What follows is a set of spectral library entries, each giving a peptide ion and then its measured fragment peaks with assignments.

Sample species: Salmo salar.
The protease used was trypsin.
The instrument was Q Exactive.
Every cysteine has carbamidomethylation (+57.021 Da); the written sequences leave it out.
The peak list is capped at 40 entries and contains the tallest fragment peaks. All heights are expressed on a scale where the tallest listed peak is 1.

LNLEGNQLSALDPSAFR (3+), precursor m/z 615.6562
[
picco 159.091: 0.062
picco 175.119: 0.104 y1
picco 178.053: 0.127
picco 180.102: 0.184
picco 183.113: 0.067 internal LS-H2O
picco 201.123: 0.120 internal LS
picco 210.025: 0.268
picco 226.119: 0.074
picco 228.134: 0.199 b2
picco 283.104: 0.055
picco 289.158: 0.068 y5 2+
picco 298.138: 0.036
picco 303.203: 0.043
picco 341.218: 0.054 b3
picco 470.260: 0.037 b4
picco 480.259: 0.085 y4
picco 496.238: 0.051
picco 501.279: 0.071
picco 514.252: 0.258
picco 538.211: 0.051
picco 559.299: 0.057 y5-H2O
picco 560.290: 0.067
picco 570.255: 0.044
picco 577.309: 1.000 y5
picco 613.321: 0.072
picco 675.272: 0.047
picco 692.334: 0.127 y6
picco 735.332: 0.044
picco 741.380: 0.039
picco 752.354: 0.066 b7-NH3
picco 769.381: 0.080 b7
picco 805.420: 0.071 y7
picco 833.460: 0.064
picco 854.384: 0.041
picco 858.438: 0.053
picco 876.464: 0.116 y8
picco 904.495: 0.050
picco 913.480: 0.037
picco 963.488: 0.165 y9
picco 1001.543: 0.041
]
Estimated probability: 99%

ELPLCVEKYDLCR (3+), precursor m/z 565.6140
[
picco 175.119: 0.350 y1
picco 178.053: 0.219
picco 183.149: 0.705
picco 197.129: 0.447
picco 201.123: 0.157
picco 210.025: 0.527
picco 215.139: 0.807 a2
picco 232.112: 0.357
picco 240.134: 0.171
picco 280.165: 0.100
picco 305.128: 0.058
picco 333.123: 1.000
picco 349.184: 0.059
picco 370.197: 0.058
picco 371.172: 0.297 internal PLC
picco 389.148: 0.137 internal CVE
picco 415.167: 0.097
picco 427.712: 0.062 y6 2+
picco 448.234: 0.511 y3
picco 484.903: 0.174 y11 3+
picco 486.200: 0.245
picco 501.266: 0.137
picco 563.259: 0.402 y4
picco 571.290: 0.134
picco 599.286: 0.535 internal PLCVE
picco 621.785: 0.538 y9 2+
picco 639.326: 0.284
picco 678.325: 0.264 y10 2+
picco 685.335: 0.100
picco 687.848: 0.562
picco 726.322: 0.752 y5
picco 744.300: 0.164
picco 815.341: 0.104
picco 827.382: 0.169
picco 854.420: 0.337 y6
picco 896.422: 0.119
picco 965.445: 0.105 y7-H2O
picco 983.461: 0.597 y7
picco 1082.523: 0.333 y8
picco 1242.556: 0.214 y9
]
Estimated probability: 99%

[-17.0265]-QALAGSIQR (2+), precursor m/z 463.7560
[
picco 175.119: 0.304 y1
picco 178.053: 0.210
picco 185.164: 0.187
picco 207.112: 0.496
picco 210.025: 0.589
picco 213.159: 0.215
picco 286.151: 0.128 y2-NH3
picco 296.160: 0.367 b3
picco 303.176: 0.130 y2
picco 359.027: 0.120
picco 360.028: 0.338
picco 372.223: 0.055
picco 389.238: 0.062
picco 416.261: 0.134 y3
picco 446.213: 0.055
picco 485.259: 0.053
picco 501.732: 0.049
picco 503.292: 0.188 y4
picco 542.304: 0.062 y5-H2O
picco 543.290: 0.069 y5-NH3
picco 560.314: 1.000 y5
picco 591.297: 0.101
picco 613.347: 0.078
picco 631.350: 0.556 y6
picco 645.820: 0.036
picco 671.359: 0.092
picco 690.364: 0.149
picco 731.106: 0.011
picco 742.370: 0.021
picco 743.358: 0.043
picco 760.373: 0.017
picco 865.433: 0.032
]
Estimated probability: 99%

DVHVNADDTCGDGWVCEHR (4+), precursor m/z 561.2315
[
picco 159.091: 0.333 Imm-W
picco 171.112: 0.182
picco 175.119: 0.498 y1
picco 187.107: 0.158 a2
picco 203.066: 0.165
picco 210.025: 0.140
picco 237.121: 0.477
picco 244.108: 0.136 internal GW
picco 286.114: 0.211
picco 312.177: 0.397 y2
picco 333.087: 0.126 internal CGD
picco 352.162: 0.548 b3
picco 370.150: 0.127
picco 417.160: 0.154
picco 441.220: 0.202 y3
picco 451.229: 0.261 b4
picco 481.206: 0.170
picco 556.778: 0.212
picco 565.272: 0.236 b5
picco 590.324: 0.536
picco 601.250: 1.000 y4
picco 609.261: 0.163
picco 613.319: 0.260
picco 636.311: 0.234 b6
picco 678.841: 0.458
picco 679.341: 0.550
picco 700.318: 0.688 y5
picco 703.409: 0.271
picco 722.348: 0.379
picco 741.458: 0.206
picco 751.334: 0.135 b7
picco 812.500: 0.152
picco 818.437: 0.450
picco 821.313: 0.139
picco 835.434: 0.212
picco 866.359: 0.187 b8
picco 943.418: 0.237 y7
picco 949.353: 0.214
picco 1020.391: 0.124
picco 1115.466: 0.142 y9
]
Estimated probability: 99%